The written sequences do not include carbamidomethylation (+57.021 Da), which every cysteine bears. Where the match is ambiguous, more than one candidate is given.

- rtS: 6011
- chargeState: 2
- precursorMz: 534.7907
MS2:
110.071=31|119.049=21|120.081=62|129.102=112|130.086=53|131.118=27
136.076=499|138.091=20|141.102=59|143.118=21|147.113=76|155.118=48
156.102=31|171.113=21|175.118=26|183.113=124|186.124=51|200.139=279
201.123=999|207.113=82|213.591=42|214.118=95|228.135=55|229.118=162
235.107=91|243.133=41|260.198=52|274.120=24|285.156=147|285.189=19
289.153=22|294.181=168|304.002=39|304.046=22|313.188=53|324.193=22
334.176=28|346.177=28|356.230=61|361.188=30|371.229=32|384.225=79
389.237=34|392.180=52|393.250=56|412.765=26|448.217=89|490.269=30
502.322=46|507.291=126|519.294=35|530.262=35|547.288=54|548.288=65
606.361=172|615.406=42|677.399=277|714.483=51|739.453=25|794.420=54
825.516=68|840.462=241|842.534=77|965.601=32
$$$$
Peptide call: DLYAVNVFK (confidence 0.99)
Chemical formula: C51H77N11O14 | Backbone bonds with an ion: 7 of 8 | Precursor neutral mass: 1067.567 Da
Fragment assignments:
* 120.081 = immonium F
* 129.102 = y1-H2O+
* 130.086 = y1-NH3+
* 136.076 = immonium Y
* 143.118 = AV-CO internal
* 147.113 = y1+
* 171.113 = AV internal
* 186.124 = VN-CO internal
* 201.123 = a2+
* 207.113 = YA-CO internal
* 214.118 = VN internal
* 229.118 = b2+
* 235.107 = YA internal
* 285.156 = AVN internal
* 294.181 = y2+
* 313.188 = VNV internal
* 334.176 = YAV internal
* 361.188 = NVF internal
* 384.225 = AVNV internal
* 392.180 = b3+
* 393.250 = y3+
* 448.217 = YAVN internal
* 490.269 = y4-NH3+
* 507.291 = y4+
* 606.361 = y5+
* 677.399 = y6+
* 840.462 = y7+

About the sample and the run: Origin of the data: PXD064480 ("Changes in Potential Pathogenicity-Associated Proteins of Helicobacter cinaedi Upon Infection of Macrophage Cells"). Organism: Helicobacter cinaedi CCUG 18818 = ATCC BAA-847. Conditions of this sample: strain: ATCC BAA-847. Digestion protease: trypsin. Instrument = Q Exactive HF.